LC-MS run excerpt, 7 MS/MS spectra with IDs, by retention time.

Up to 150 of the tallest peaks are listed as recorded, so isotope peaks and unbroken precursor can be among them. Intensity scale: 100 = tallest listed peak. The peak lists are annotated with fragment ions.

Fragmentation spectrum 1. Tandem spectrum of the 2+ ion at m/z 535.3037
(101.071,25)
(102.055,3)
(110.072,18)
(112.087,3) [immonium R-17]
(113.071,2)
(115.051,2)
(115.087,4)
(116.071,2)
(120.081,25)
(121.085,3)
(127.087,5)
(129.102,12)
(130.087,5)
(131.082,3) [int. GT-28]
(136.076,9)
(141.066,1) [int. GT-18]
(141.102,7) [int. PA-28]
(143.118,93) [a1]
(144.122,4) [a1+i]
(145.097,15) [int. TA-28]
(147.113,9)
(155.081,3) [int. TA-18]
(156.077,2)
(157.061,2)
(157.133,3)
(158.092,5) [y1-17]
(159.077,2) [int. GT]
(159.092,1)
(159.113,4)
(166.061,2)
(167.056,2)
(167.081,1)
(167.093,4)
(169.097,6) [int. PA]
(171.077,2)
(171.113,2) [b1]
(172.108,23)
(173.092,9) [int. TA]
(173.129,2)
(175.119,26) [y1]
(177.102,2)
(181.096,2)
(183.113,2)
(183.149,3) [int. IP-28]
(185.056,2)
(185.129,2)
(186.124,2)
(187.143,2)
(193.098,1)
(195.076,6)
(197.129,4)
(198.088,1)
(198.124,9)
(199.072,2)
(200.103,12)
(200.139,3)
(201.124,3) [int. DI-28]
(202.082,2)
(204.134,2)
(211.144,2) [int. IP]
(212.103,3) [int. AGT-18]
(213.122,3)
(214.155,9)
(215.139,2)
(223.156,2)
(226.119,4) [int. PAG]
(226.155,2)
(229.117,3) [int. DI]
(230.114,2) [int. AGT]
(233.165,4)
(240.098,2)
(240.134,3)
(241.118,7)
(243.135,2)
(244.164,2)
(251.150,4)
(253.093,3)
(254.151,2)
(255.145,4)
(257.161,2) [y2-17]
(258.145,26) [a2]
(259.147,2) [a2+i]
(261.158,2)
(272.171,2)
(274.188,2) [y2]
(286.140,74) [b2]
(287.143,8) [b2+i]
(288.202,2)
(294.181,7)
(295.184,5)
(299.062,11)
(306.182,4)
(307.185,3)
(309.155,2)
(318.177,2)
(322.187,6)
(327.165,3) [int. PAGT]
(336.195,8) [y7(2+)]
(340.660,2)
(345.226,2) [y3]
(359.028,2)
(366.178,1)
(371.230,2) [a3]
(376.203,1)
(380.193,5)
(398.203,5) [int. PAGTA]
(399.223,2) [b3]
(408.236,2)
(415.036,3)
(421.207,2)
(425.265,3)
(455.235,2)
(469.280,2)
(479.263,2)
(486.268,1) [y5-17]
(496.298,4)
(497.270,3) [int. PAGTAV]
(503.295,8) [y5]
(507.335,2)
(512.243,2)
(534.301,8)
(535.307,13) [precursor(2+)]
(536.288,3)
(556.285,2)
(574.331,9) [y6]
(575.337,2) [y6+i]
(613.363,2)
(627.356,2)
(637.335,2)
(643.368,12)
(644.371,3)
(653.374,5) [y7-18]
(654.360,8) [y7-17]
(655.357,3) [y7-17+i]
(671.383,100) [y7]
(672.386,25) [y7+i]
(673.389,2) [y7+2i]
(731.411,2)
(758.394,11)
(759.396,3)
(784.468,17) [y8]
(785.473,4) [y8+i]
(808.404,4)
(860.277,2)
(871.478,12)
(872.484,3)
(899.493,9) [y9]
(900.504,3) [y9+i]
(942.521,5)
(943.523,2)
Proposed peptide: [+57.0215]-LDIPAGTAVR (highly likely, 85%); or none of these (less likely, 15%)
Mods: carbamidomethylation on the N-terminus
Backbone bonds with an ion: 8 of 9
Order not fixed by the main ion series: G6-T7

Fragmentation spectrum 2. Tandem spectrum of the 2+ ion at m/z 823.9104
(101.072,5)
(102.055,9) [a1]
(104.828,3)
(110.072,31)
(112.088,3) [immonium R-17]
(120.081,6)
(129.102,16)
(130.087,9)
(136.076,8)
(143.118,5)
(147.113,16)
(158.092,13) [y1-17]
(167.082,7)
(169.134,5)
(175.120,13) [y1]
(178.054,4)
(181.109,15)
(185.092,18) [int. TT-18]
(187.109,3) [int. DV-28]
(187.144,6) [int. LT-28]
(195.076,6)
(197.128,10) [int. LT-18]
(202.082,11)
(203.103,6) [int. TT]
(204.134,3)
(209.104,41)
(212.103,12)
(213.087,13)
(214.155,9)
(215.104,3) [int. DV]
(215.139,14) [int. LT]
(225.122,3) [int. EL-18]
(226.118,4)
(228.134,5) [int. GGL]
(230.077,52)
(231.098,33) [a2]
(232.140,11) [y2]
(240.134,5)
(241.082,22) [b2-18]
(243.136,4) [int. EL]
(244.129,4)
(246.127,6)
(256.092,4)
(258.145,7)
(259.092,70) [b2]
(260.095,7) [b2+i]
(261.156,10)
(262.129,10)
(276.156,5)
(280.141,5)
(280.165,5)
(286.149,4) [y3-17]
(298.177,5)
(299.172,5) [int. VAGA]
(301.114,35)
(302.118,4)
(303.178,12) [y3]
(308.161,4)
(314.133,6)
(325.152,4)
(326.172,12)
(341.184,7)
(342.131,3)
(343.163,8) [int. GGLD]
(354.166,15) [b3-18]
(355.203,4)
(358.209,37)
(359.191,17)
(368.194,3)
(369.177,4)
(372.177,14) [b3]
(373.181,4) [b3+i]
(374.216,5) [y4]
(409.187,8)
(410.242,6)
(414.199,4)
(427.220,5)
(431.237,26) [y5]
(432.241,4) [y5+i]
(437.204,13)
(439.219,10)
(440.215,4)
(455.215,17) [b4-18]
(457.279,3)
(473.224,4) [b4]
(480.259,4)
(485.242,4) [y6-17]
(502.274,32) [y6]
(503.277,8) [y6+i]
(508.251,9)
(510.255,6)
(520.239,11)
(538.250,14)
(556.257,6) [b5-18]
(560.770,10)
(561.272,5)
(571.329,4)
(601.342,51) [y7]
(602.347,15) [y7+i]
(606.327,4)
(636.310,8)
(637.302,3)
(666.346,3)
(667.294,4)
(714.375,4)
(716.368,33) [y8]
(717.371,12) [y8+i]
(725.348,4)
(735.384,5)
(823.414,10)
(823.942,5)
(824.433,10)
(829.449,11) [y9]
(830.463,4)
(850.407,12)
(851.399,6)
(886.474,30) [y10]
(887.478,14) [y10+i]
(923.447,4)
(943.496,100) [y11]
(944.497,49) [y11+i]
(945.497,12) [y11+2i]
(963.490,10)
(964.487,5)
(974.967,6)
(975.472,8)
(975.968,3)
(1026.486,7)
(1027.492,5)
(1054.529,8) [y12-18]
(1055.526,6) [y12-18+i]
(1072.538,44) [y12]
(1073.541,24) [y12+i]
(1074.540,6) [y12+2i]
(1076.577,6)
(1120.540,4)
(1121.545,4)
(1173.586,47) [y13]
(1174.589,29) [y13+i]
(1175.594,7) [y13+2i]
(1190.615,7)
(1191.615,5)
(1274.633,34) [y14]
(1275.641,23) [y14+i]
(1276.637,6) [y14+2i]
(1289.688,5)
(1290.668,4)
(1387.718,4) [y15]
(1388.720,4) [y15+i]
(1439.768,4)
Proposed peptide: EELTTEGGLDVAGAAGR as its M+1 isotope (almost certain, 99%)
Mods: none
Backbone bonds with an ion: 15 of 16
Order not fixed by the main ion series: none

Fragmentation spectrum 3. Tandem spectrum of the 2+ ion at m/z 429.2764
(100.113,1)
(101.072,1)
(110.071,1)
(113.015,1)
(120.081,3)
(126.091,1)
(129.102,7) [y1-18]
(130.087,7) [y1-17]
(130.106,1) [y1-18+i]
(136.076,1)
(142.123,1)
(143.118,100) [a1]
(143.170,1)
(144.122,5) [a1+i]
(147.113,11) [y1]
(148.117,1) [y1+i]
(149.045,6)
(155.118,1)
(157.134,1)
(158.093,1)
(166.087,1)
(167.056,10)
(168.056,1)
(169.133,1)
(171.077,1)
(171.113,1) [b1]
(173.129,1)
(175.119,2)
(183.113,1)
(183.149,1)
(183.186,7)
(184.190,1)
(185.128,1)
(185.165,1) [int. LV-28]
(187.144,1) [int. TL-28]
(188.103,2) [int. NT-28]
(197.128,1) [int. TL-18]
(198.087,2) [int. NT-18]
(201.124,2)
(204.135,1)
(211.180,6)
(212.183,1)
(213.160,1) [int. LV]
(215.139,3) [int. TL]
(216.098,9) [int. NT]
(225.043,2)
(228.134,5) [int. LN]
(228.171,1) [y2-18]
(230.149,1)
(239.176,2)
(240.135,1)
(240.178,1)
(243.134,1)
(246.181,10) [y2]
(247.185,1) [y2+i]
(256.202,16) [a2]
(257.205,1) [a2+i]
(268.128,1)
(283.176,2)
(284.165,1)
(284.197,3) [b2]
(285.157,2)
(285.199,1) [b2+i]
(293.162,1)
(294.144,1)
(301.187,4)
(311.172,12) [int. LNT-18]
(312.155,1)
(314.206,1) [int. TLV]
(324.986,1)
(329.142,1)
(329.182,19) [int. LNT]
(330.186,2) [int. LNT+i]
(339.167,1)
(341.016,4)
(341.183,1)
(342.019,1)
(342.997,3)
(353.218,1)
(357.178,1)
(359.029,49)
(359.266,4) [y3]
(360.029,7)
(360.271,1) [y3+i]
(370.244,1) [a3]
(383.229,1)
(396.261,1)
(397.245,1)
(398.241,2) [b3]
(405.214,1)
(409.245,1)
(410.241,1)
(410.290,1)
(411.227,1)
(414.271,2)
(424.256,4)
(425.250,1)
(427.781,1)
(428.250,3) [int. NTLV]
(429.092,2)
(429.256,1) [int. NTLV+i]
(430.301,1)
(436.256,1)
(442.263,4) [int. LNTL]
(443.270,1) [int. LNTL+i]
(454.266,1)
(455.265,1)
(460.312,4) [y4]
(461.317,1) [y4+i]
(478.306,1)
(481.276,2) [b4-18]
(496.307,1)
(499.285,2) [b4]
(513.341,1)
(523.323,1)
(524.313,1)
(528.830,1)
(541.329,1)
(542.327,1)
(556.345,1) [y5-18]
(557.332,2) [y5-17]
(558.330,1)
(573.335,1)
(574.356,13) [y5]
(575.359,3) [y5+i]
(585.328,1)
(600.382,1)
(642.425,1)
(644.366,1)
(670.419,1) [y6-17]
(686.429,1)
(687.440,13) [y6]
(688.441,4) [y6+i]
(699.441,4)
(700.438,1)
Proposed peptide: [+57.0215]-ILNTLVK (highly likely, 90%)
Mods: carbamidomethylation on the N-terminus
Backbone bonds with an ion: 6 of 6
Order not fixed by the main ion series: none

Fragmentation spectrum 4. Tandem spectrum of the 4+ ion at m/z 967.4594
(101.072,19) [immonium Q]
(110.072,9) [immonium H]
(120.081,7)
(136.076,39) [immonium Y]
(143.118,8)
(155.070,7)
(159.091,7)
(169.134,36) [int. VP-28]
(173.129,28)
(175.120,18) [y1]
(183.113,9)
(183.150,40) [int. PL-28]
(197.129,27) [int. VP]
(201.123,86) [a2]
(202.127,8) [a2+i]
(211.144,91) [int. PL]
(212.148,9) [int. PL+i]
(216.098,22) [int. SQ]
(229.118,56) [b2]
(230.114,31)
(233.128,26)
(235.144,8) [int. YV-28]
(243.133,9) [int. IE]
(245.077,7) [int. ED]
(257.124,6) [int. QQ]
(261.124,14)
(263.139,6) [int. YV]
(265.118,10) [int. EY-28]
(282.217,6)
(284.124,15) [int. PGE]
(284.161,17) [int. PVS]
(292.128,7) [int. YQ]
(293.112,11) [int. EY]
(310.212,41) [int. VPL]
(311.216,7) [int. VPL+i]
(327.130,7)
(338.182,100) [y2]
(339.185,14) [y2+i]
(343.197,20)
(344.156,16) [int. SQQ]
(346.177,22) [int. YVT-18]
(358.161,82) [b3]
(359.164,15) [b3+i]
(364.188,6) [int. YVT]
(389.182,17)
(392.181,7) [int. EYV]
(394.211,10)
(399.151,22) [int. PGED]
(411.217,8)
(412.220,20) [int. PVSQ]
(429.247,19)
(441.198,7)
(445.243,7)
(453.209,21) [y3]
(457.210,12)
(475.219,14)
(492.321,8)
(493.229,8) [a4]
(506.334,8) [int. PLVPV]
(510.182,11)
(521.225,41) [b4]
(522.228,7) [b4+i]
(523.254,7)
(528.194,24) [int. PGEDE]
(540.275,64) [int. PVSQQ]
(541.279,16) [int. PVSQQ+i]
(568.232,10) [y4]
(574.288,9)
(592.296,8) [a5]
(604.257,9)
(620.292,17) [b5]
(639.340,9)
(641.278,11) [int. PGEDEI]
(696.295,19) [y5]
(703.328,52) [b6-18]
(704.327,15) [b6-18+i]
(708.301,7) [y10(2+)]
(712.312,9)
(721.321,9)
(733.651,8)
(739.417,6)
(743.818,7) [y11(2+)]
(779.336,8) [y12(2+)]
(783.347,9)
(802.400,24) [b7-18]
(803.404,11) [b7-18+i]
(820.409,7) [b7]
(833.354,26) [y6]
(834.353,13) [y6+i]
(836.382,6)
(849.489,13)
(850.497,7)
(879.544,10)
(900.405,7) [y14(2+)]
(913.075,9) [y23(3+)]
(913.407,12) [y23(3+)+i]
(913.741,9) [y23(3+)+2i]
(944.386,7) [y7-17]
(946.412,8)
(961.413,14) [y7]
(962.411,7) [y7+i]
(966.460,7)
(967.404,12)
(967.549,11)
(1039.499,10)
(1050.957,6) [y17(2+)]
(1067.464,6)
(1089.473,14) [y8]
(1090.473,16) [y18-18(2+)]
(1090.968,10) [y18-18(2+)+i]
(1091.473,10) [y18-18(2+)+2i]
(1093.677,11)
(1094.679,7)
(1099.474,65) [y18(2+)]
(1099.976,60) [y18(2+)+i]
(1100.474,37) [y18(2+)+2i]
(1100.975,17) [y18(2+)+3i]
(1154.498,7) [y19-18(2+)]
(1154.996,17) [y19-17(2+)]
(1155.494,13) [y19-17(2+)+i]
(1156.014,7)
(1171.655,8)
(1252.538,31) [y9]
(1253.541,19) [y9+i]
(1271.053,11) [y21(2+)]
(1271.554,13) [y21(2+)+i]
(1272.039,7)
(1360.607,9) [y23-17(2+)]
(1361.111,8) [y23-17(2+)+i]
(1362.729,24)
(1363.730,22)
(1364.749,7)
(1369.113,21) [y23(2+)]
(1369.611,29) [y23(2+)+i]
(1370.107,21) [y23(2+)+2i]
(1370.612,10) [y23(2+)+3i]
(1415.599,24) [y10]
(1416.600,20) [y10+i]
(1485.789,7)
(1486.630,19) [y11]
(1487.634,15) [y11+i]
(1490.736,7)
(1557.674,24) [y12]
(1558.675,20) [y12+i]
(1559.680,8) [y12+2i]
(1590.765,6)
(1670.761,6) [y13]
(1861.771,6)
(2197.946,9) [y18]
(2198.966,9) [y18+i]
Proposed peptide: DIEYVTVPLVPVSQQPGEDEIAAYYQQHQDDYR as its M+1 isotope (almost certain, 99%)
Mods: none
Backbone bonds with an ion: 23 of 32
Order not fixed by the main ion series: D1-I2, T6-V7, P8-V10, P11-V12, S13-Q15, G17-D19

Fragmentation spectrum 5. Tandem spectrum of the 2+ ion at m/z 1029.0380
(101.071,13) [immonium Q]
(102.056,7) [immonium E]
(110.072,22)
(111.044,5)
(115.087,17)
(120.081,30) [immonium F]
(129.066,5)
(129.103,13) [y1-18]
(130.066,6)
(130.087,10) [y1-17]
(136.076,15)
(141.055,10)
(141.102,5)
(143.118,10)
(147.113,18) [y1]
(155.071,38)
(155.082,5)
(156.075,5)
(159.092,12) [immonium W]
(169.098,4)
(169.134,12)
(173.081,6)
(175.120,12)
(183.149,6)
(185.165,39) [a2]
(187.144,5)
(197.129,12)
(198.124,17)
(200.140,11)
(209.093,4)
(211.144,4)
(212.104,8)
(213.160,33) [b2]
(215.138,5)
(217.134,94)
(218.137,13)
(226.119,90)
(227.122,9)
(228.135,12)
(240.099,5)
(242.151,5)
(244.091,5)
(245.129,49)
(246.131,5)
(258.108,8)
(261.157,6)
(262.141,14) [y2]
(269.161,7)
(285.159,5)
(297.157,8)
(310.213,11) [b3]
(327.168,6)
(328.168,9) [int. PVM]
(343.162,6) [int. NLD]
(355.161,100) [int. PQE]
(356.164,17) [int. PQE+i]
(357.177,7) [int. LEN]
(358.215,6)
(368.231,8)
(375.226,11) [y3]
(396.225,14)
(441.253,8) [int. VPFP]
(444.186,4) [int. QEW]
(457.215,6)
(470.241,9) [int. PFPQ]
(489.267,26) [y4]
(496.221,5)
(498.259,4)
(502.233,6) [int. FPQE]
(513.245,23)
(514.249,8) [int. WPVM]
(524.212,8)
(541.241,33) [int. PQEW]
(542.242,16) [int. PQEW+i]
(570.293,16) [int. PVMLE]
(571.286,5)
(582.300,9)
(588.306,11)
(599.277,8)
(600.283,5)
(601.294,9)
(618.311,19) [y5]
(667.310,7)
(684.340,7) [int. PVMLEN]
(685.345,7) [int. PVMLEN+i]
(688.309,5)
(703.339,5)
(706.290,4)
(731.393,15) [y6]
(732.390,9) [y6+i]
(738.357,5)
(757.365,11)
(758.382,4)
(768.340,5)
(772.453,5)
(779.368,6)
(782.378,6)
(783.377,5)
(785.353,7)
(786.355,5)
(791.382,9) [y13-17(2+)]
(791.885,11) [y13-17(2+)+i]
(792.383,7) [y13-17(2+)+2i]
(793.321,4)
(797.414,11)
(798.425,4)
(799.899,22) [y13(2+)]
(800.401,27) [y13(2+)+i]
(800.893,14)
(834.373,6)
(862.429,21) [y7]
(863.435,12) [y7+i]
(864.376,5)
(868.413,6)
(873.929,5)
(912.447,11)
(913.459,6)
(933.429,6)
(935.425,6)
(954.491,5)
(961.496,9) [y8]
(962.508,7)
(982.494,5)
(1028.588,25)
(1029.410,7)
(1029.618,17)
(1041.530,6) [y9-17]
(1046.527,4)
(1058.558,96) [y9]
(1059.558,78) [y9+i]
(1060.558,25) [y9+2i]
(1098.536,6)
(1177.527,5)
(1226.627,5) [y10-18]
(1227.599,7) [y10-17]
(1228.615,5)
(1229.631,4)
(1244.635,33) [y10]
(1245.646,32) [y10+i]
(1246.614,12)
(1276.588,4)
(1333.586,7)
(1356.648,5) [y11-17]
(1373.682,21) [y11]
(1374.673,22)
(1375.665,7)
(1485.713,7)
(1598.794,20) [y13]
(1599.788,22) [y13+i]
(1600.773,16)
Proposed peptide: LVPFPQEWPVMLENLDK as its M+2 isotope (almost certain, 99%)
Mods: none
Backbone bonds with an ion: 14 of 16
Order not fixed by the main ion series: L1-V2, P5-Q6

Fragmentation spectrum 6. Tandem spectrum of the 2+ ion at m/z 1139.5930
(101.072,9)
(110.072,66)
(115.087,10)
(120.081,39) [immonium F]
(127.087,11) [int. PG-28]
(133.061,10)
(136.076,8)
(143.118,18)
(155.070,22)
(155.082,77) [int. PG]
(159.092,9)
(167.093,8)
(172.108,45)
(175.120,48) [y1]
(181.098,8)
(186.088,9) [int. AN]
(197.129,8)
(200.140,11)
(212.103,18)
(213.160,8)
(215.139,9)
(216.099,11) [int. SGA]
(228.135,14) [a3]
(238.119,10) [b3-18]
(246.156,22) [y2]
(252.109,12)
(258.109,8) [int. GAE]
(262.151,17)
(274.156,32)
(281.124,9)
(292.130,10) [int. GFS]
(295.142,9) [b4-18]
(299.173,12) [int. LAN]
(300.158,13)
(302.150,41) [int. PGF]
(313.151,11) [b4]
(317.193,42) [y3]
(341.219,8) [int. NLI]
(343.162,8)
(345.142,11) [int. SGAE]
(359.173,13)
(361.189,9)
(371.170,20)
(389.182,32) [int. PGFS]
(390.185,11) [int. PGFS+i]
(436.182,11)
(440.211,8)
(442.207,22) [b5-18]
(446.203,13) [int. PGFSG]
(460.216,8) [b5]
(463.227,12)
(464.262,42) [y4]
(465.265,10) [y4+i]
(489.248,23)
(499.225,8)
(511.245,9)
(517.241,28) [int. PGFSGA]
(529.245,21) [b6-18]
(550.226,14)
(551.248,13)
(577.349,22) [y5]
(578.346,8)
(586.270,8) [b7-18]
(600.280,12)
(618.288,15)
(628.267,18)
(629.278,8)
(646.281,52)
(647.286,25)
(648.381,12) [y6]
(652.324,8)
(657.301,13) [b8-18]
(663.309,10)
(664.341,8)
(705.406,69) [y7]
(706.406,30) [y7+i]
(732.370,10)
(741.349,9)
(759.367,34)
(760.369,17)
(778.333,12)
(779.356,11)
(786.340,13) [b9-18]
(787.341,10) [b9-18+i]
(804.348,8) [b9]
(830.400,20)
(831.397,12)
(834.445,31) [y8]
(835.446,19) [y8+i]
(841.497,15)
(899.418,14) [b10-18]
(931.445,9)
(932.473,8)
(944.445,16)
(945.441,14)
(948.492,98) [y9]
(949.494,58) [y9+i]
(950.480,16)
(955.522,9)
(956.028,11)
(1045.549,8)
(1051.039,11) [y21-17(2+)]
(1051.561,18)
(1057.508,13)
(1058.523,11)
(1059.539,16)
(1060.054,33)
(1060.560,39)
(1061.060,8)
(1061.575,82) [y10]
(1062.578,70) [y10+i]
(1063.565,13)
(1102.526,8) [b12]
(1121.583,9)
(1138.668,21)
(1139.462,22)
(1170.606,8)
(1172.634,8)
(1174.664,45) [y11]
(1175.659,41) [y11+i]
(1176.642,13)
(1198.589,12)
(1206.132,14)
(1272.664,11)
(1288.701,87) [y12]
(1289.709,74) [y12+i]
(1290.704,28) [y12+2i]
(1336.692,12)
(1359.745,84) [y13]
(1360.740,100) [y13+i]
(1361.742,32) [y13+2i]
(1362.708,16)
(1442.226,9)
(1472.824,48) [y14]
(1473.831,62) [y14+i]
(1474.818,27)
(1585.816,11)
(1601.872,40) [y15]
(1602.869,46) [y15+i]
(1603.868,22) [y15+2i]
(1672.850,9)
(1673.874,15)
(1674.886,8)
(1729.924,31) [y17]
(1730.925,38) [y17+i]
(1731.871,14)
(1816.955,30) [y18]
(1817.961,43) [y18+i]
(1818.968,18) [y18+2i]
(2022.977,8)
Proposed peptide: GTPGFSGAELANLINEGALFAAR as its M+2 isotope (almost certain, 99%)
Mods: none
Backbone bonds with an ion: 18 of 22
Order not fixed by the main ion series: G1-G4, G7-A8

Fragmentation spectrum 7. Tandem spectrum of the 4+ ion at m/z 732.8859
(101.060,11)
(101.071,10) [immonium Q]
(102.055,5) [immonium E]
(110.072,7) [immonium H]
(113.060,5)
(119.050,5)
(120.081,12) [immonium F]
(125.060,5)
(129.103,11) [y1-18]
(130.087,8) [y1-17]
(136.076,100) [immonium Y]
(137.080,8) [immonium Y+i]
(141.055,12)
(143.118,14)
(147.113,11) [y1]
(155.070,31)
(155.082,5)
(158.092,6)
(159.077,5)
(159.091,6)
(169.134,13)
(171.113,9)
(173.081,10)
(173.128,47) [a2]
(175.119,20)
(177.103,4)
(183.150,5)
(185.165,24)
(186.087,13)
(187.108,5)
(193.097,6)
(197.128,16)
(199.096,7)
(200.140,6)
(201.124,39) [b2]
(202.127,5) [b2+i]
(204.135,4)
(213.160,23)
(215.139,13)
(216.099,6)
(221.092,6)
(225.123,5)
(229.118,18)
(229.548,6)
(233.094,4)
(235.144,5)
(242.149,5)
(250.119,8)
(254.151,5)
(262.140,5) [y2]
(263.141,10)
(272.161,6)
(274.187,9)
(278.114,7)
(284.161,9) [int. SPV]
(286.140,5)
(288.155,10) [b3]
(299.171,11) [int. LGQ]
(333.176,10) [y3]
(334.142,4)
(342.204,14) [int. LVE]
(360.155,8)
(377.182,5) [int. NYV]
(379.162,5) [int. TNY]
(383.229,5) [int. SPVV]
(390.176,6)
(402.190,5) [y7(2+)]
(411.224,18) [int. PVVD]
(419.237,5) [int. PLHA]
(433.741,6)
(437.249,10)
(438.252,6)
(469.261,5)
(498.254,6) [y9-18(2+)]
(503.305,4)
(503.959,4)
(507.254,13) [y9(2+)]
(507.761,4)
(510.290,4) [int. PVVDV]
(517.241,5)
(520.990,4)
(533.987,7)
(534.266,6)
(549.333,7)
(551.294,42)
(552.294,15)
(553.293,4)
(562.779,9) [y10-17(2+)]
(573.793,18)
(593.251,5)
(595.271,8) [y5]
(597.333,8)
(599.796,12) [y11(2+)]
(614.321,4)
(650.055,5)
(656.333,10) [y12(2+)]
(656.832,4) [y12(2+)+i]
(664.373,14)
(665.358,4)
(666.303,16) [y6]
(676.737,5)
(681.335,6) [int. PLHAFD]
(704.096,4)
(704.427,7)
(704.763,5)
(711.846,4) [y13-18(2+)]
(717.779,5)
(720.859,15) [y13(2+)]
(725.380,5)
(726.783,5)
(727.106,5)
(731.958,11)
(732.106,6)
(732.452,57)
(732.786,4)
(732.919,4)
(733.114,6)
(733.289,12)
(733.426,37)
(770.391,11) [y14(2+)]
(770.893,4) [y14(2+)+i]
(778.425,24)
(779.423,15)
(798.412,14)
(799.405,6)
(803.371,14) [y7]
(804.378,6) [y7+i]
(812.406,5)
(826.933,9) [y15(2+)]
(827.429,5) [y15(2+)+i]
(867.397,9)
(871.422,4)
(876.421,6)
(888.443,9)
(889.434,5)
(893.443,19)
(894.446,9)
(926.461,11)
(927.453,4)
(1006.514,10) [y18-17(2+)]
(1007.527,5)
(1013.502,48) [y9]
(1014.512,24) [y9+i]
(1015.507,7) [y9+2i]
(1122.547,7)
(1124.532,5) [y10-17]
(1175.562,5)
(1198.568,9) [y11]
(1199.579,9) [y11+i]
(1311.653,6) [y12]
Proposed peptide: SLSPVVDVTNYVLVELGQPLHAFDADK as its M+2 isotope (almost certain, 98%)
Mods: none
Backbone bonds with an ion: 14 of 26
Order not fixed by the main ion series: S1-L2, P4-V12, G17-Q18, P19-L20, F23-D24

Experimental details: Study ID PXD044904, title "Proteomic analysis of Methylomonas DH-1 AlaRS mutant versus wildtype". Biological source: Methylomonas sp. Recorded for this sample: strain: DH-1; material: cells; medium: nitrate mineral salts medium with 20% methane. Proteolysis was carried out with trypsin. Measured on Q Exactive Plus (HCD).